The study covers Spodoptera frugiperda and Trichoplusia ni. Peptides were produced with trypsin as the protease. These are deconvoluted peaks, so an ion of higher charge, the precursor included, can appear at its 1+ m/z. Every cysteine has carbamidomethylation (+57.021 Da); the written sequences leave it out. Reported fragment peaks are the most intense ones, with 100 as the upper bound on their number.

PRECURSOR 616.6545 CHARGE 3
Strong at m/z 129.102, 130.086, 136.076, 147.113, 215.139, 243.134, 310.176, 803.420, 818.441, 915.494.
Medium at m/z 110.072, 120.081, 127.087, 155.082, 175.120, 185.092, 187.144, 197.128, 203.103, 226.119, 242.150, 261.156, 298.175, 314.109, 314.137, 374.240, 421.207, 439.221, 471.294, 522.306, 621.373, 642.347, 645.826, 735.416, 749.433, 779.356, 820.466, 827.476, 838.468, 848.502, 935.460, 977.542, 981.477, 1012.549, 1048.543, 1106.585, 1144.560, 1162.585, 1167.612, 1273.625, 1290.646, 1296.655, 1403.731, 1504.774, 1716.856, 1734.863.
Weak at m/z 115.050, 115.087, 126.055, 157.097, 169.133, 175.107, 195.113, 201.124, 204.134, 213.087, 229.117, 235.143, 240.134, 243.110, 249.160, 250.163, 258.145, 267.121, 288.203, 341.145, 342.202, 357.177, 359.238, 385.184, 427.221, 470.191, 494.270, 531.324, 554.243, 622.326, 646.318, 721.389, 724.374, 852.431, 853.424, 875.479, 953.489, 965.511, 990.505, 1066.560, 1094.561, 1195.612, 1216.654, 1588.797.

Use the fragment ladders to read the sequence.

The precursor at m/z 616.6545, charge 3+, has a neutral mass of 1846.942 Da.

y ladder (C-terminus first), start = water + proton (19.018):
y1 147.113: +128.095 = K
y2 310.176: +163.063 = Y
y3 439.221: +129.045 = E
y4 554.243: +115.022 = D
y6 779.356: +225.113 = maybe P + Q; order not shown
y7 935.460: +156.104 = R
y8 1048.543: +113.083 = L/I
y9 1162.585: +114.042 = N
y10 1290.646: +128.061 = Q
y11 1403.731: +113.085 = L/I
y12 1504.774: +101.043 = T
y14 1734.863: +230.089 = maybe E + T, or M + V; order not shown
Last y ion to whole peptide (MH+): 113.09 = L/I

Putting the steps together: L[230.089]TLQNLR[225.113]DEYK. This is not a full sequence. L is written for L/I.

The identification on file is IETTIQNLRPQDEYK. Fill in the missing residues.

ET weighs 230.090, for the gap of 230.089.
PQ weighs 225.111, for the gap of 225.113.
Total: 1846.942 Da calculated, 1846.942 Da from the precursor.

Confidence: firm, 99%
Peak annotations: a2 215.139 | y1-H2O 129.102 | b2 243.134 | Imm-Y 136.076 | y1 147.113 | y2 310.176 | y13++ 803.420 | y1-NH3 130.086 | y9 1162.585 | y11 1403.731 | y10-NH3 1273.625 | y10 1290.646 | y6 779.356 | internal PQ 226.119 | y12 1504.774 | internal TT 203.103 | internal TT-H2O 185.092 | y7 935.460 | y3-H2O 421.207 | y14 1734.863 | y14-H2O 1716.856 | y10++ 645.826 | y3 439.221 | internal IQ 242.150 | y8 1048.543 | internal TT-CO 175.107 | internal PQD 341.145 | internal PQDE 470.191 | b4-H2O 427.221 | y13-NH3 1588.797 | internal QN 243.110 | y4 554.243